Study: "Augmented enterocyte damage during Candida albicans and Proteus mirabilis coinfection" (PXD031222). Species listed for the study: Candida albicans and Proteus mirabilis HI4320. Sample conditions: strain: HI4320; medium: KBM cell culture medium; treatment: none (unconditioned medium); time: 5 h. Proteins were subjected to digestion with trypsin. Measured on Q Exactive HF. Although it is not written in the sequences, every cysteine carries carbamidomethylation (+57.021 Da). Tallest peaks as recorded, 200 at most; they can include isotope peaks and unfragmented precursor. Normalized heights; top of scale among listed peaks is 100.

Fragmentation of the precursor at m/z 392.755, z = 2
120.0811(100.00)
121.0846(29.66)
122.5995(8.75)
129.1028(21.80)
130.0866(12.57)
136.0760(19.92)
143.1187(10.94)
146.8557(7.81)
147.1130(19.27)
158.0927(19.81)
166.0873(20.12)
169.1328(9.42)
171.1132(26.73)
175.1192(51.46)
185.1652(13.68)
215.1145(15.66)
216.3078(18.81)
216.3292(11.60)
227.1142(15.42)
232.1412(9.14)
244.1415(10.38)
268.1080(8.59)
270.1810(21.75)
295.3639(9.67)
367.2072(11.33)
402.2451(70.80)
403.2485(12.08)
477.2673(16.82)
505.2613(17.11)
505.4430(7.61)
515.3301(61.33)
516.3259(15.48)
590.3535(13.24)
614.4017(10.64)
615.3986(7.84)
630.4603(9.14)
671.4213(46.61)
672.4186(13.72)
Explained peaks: 175.12 y1 | 232.14 y2 | 402.25 y4 | 515.33 y5 | 614.40 y6 | 671.42 y7 | 171.11 b2 | 270.18 b3 | 158.09 y1-NH3 | 215.11 y2-NH3 | 143.12 a2 | 403.25 y4 iso1 | 672.42 y7 iso1
Possible peptides:
* LGVIGIGR (prob. 0.99)
Mods: none | Chemical formula: C35H65N11O9 | Intensity explained: 46% | Source protein: Large ribosomal subunit assembly factor BipA (typA, B4EZC1) | Location: 218-225 | Observed mass: 783.495 Da | Specificity: one end was not made by the enzyme